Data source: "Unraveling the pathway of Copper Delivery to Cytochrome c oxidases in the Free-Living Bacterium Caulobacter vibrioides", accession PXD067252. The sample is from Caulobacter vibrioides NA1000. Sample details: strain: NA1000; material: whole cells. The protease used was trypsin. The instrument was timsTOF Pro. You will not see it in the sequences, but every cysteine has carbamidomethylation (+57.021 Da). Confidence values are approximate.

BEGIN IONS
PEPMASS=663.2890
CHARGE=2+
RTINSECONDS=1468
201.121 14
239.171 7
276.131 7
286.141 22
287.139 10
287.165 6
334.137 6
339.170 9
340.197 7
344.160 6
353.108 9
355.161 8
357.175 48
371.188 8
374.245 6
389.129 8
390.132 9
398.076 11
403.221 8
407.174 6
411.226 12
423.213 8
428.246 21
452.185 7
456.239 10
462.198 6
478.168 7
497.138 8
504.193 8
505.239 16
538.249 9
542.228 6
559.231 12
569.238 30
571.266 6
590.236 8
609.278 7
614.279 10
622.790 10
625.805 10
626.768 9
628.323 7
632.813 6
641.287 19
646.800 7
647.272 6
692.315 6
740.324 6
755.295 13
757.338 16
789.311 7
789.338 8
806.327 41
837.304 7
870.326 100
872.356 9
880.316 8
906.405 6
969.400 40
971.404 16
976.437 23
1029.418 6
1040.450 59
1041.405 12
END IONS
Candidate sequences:
  GDIAVDDASM[Oxidation]MKG: 0.50
  GDIAVDDASMM[Oxidation]KG: 0.40
Protein match: NADH-quinone oxidoreductase subunit K (nuoK, B8GWU1)
Species: Caulobacter vibrioides
Fragment assignments, taking the likeliest candidate: b3 286.141, b4-H2O 339.170, b4 357.175, internal-DDAS 389.129, internal-M[Oxidation]MK 407.174, a5 428.246, b5 456.239, y5-CH4SO 505.239, y5 569.238, b6 571.266, y7 755.295, b8 757.338, y8-CH4SO 806.327, y8 870.326, y9 969.400, y10-CH4SO 976.437, y10 1040.450